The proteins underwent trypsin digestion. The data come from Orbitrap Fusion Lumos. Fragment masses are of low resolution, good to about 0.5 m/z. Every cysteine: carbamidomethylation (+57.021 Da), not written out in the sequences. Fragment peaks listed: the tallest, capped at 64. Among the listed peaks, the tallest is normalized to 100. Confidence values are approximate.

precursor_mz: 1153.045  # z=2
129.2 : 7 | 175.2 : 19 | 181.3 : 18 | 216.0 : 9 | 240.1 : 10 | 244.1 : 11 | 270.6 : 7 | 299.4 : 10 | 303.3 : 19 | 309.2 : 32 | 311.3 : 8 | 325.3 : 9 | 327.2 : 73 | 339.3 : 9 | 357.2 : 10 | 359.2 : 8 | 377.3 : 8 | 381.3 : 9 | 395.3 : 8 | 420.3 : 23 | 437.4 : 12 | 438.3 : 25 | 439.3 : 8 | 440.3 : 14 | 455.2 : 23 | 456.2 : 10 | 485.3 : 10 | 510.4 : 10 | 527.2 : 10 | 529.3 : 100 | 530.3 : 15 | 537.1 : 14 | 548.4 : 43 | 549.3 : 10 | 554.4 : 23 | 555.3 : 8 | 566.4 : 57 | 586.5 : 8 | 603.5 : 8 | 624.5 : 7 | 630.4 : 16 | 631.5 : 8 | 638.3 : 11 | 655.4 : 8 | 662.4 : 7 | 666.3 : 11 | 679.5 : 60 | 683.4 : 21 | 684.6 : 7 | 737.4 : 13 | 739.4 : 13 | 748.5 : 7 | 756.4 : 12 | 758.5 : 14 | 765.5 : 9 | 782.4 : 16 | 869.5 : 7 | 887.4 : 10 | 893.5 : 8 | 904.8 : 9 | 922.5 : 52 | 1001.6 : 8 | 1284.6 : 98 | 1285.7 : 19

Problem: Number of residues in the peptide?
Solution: 19 residues in total.

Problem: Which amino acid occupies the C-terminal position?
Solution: That is arginine (R).

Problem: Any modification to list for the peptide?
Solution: Yes. The peptide carries the following: cyclisation to pyroglutamate on the N-terminus.

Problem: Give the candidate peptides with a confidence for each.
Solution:
- [-17.0265]-QQPTQLNEVPWNEQTPEQR (99%)

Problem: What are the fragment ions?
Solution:
m/z 175.2: y1
m/z 303.3: y2
m/z 529.3: y4
m/z 630.4: y5
m/z 758.5: y6
m/z 887.4: y7
m/z 1001.6: y8
m/z 1284.6: y10
m/z 240.1: b2
m/z 438.3: b4
m/z 566.4: b5
m/z 679.5: b6
m/z 922.5: b8
m/z 869.5: y7-18
m/z 420.3: b4-18
m/z 548.4: b5-18
m/z 662.4: b6-17
m/z 309.2: a3
m/z 765.5: a7
m/z 439.3: b4+i
m/z 530.3: y4+i
m/z 631.5: y5+i
m/z 1285.7: y10+i

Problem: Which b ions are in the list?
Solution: b2, b4, b5, b6 and b8.

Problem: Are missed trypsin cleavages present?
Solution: No, none.

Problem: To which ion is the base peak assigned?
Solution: Ion: y4. m/z: 529.3. Corresponds to the last 4 residues (PEQR), charge 1+.

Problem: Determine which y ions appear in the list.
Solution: y1, y2, y4, y5, y6, y7, y8 and y10.